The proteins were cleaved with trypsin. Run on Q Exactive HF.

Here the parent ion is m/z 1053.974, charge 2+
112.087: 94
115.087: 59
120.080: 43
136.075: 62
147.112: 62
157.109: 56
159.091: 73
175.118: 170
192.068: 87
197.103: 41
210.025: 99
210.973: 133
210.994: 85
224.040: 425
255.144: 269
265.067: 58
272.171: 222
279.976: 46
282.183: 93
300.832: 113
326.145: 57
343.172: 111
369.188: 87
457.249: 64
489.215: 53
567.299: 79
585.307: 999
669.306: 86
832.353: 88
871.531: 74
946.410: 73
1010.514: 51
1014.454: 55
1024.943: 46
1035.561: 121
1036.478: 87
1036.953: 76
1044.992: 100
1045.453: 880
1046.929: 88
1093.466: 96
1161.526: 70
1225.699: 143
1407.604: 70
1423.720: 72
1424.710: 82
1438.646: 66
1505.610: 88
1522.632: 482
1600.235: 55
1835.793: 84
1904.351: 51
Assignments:
| m/z | ion |
|---|---|
| 175.118 | y1 +R |
| 272.171 | y2 +P |
| 457.249 | y4 +AN |
| 585.307 | y5 +Q |
| 1161.526 | y9 |
| 1438.646 | y11 +YN |
| 343.172 | b3 +RGE |
| 669.306 | b5 +YY |
| 832.353 | b6 +Y |
| 946.410 | b7 +N |
| 1093.466 | b8 +F |
| 1407.604 | b10 +WQ |
| 1522.632 | b11 +D |
| 1835.793 | b14 +QAN |
| 157.109 | y1-H2O |
| 255.144 | y2-NH3 |
| 369.188 | y3-NH3 |
| 197.103 | b2-NH3 |
| 326.145 | b3-NH3 |
| 489.215 | b4-NH3 |
| 1505.610 | b11-NH3 |
| 1045.453 | p-NH3++ |
| 112.087 | R-NH3 immonium |
| 120.080 | F immonium |
| 136.075 | Y immonium |
| 159.091 | W immonium |
Rank 1: RGEYYYNFWQDQANPR
Estimated confidence: high
PTMs: none; Order not fixed by the main ion series: R1-E3, W9-Q10, A13-N14